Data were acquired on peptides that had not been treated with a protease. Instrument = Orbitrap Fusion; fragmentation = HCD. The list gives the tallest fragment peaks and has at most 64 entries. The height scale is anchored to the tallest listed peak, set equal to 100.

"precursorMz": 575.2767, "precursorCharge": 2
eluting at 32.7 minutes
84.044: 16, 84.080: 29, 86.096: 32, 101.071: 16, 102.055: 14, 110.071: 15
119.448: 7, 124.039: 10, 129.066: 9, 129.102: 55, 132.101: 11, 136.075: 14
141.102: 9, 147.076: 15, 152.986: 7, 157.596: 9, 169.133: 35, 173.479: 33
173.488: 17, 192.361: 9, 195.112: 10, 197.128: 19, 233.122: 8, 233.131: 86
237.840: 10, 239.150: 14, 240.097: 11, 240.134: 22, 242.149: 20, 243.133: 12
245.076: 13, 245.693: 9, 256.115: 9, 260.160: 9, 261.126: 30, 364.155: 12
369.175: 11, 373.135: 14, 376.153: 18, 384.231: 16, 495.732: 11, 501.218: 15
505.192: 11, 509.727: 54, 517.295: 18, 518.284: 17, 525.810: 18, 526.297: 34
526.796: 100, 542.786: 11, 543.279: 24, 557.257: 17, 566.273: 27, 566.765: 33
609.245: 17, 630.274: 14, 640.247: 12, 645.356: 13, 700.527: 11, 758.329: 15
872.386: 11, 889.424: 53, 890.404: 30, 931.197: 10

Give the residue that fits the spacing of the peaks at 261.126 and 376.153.
Delta = 115.027; match: aspartate (D) (residue mass 115.027).

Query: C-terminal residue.
Leucine or isoleucine (L/I)

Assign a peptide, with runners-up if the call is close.
M(ox)LDEQKEQL [0.99]

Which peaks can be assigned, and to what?
  132.101 y1
  260.160 y2
  517.295 y4
  645.356 y5
  889.424 y7
  261.126 b2
  376.153 b3
  505.192 b4
  509.727 b8^2+
  242.149 y2-H2O
  243.133 y2-NH3
  197.128 b2-CH4SO
  872.386 b7-H2O
  501.218 b8-NH3^2+
  233.131 a2
  543.279 precursor-CH4SO^2+
  566.273 precursor-H2O^2+
  566.765 precursor-NH3^2+
  373.135 DEQ internal
  84.044 immonium E-H2O
  84.080 immonium K-NH3
  86.096 immonium L/I
  101.071 immonium Q
  102.055 immonium E

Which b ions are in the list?
b2, b3, b4 and b8.

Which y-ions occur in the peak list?
y1, y2, y4, y5 and y7.